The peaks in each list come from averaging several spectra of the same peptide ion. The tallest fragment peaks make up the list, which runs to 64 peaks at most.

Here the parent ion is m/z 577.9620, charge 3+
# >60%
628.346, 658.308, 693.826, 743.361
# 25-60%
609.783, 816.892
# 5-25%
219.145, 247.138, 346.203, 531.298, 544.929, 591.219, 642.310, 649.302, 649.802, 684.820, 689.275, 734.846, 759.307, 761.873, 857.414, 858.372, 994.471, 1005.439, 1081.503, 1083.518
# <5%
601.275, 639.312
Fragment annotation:
  531.298 y4
  628.346 y5
  857.414 y7
  994.471 y8
  1081.503 y9
  609.783 y10++
  658.308 y11++
  693.826 y12++
  816.892 y14++
  544.929 y14+++
  247.138 b2
  346.203 b3
  601.275 b11++
  649.302 y11-H2O++
  649.802 y11-NH3++
  684.820 y12-H2O++
  734.846 y13-NH3++
  219.145 a2
Leading candidate: VFVAPHSHNDPGWIR [firm, 99%]
Chemical formula: C80H114N24O20 | Calculated mass: 1730.8641 Da | Share of listed intensity explained: 71% | Order not fixed by the main ion series: N9-D10, G12-R15

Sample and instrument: The sample was obtained from Zea mays. Acquired with CID fragmentation.